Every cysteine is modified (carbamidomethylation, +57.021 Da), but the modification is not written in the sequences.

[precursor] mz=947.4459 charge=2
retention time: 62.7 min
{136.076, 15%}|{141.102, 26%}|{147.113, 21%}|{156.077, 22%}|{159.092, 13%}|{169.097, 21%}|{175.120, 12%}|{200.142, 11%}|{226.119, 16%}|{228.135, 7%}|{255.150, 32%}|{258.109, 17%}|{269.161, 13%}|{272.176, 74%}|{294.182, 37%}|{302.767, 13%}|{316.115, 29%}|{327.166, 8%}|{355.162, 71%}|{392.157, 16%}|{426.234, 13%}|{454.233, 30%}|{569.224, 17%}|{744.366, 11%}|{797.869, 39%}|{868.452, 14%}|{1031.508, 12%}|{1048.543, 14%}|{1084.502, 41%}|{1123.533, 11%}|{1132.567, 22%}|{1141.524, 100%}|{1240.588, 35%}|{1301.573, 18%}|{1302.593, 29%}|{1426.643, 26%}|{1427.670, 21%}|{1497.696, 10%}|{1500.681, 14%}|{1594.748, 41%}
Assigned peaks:
y1+ +K: 147.11
y2+ +F: 294.18
y6+: 744.37
y9+ +PNE: 1084.50
y10+ +G: 1141.52
y11+ +V: 1240.59
y13+ +GE: 1426.64
y14+ +A: 1497.70
y15+ +P: 1594.75
y15++: 797.87
a2+: 272.18
PA-CO internal: 141.10
PA internal: 169.10
PAG internal: 226.12
AGE internal: 258.11
PAGE internal: 355.16
PAGEV internal: 454.23
immonium W: 159.09
Matches:
1) WIPAGEVGPNETSFDFK: 0.90
Modified residues: none | Chemical formula: C88H124N20O27 | Calculated mass: 1892.8945 Da | Precursor error: -9.1 ppm | Cleavages seen: 9 of 16 | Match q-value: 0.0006 | Residues whose order the peaks leave open: W1-I2, G5-E6, P9-E11, T12-D15

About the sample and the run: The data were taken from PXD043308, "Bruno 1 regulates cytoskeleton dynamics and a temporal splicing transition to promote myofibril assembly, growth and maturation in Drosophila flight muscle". Sampled organism(s): Drosophila melanogaster. Dissected flight muscle (30 flies per sample) processed with iST kit (trypsin); peptides separated on 25 cm C18 nanoLC column, 100 min gradient; Q Exactive HF, data-dependent top-10 acquisition, label-free. Experimental condition: material: flight muscle. Proteolytic enzyme: trypsin. Instrument used: Q Exactive HF. Fragmentation used: HCD.